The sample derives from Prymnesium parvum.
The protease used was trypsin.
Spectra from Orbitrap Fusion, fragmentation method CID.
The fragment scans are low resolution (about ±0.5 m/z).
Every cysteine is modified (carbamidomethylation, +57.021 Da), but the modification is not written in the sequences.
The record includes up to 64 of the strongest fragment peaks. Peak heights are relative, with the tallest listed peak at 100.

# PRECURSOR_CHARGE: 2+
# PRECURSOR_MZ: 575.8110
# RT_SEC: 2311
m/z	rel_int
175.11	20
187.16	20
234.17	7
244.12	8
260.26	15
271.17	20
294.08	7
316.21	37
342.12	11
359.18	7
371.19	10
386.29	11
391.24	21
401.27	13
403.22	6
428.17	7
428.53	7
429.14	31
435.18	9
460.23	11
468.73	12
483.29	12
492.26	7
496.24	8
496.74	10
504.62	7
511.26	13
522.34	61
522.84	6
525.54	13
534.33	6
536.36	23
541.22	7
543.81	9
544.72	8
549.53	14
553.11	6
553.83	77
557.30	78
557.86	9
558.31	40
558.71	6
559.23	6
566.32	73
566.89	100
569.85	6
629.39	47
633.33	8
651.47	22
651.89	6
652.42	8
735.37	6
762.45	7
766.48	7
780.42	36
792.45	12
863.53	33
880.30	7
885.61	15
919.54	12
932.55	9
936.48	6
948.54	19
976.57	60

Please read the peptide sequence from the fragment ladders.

Precursor m/z = 575.8110, charge = 2+, neutral mass = 1149.607 Da.

Start at 19.018 (water plus a proton) and follow the y series from the C-terminus:
y1 175.11: +156.09 = R
y3 359.18: +184.07 = tentatively A + L/I, or P + S, order unknown
y4 522.34: +163.16 = Y
y5 651.47: +129.13 = E
y6 780.42: +128.95 = E
y7 936.48: +156.06 = R
From the last y ion to the intact peptide (MH+): 214.13 = tentatively D + V, or L/I + T, order unknown

b series, read from the N-terminus, starting from a proton (1.007):
b ion 371.19: +370.18 = an unassigned stretch
b ion 629.39: +258.20 = possibly E + E
b ion 792.45: +163.06 = Y
b ion 863.53: +71.08 = A
b ion 976.57: +113.04 = L/I
Between the last b ion and the whole peptide (MH+ - H2O): 156.03 = R

Together the steps give (214.13 Da)REEYALR, with each open stretch written as its mass. Leu and Ile weigh the same, so both are written L.

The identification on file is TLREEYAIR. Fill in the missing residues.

Gap 214.13 -> TL (214.132)
Peptide mass: 1149.614 Da (calculated).

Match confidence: 0.99
Matched peaks: 175.11 (y1); 187.16 (a2); 271.17 (y2-NH3); 359.18 (y3); 371.19 (b3); 468.73 (y7++); 483.29 (b4-NH3); 522.34 (y4); 525.54 (y8++); 566.89 (precursor-H2O++); 629.39 (b5); 633.33 (y5-H2O); 651.47 (y5); 762.45 (y6-H2O); 780.42 (y6); 792.45 (b6); 863.53 (b7); 919.54 (y7-NH3); 936.48 (y7); 948.54 (a8); 976.57 (b8)